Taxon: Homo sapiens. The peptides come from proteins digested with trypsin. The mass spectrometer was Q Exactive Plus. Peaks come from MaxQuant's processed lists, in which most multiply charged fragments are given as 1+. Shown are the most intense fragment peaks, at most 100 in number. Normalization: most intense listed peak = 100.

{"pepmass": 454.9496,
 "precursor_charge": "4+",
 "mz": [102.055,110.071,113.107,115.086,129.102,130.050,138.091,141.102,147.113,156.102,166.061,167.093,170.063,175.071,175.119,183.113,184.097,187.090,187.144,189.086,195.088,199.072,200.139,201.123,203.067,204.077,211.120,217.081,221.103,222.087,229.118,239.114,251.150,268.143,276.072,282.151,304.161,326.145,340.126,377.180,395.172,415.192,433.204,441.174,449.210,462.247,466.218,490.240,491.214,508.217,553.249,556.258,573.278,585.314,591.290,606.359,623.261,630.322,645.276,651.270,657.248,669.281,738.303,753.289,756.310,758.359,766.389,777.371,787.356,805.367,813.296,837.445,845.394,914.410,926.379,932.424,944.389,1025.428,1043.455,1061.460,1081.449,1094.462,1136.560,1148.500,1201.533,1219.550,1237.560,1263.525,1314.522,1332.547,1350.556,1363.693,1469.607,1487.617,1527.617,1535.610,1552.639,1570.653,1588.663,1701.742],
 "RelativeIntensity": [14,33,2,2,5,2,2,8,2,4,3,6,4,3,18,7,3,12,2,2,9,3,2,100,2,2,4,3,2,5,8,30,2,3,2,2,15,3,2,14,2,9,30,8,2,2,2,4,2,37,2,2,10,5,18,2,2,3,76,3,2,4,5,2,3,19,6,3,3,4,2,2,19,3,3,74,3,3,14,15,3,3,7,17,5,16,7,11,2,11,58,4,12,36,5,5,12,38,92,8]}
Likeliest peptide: DLTHSDSESSLHMSDR
Match confidence: very strong, 99%
Modifications: none
Molecular formula: C71H113N23O31S
Error: -0.0 ppm
Matched intensity: 73%
Backbone bonds with an ion: 14 of 15
Organism: Homo sapiens
Measured neutral mass: 1815.769 Da
Stretches of unproven order: S14-D15
Explained peaks: 102.055: imm(E); 110.071: imm(H); 175.071: int. SS; 175.119: y1; 189.086: int. SE-CO; 199.072: int. SE-H2O; 201.123: a2; 203.067: int. SD; 211.120: int. TH-CO; 217.081: int. SE; 221.103: int. TH-H2O; 229.118: b2; 239.114: int. TH; 251.150: int. LH; 326.145: int. THS; 340.126: int. HSD; 377.180: y3; 441.174: int. THSD; 449.210: b4-H2O; 508.217: y4; 623.261: y11-H2O^2; 645.276: y5; 651.270: b6-H2O; 669.281: b6; 738.303: b7-H2O; 756.310: b7; 758.359: y6; 845.394: y7; 914.410: y8-H2O; 932.424: y8; 1043.455: y9-H2O; 1061.460: y9; 1148.500: y10; 1263.525: y11; 1332.547: y12-H2O; 1350.556: y12; 1469.607: y13-H2O; 1487.617: y13; 1570.653: y14-H2O; 1588.663: y14; 1701.742: y15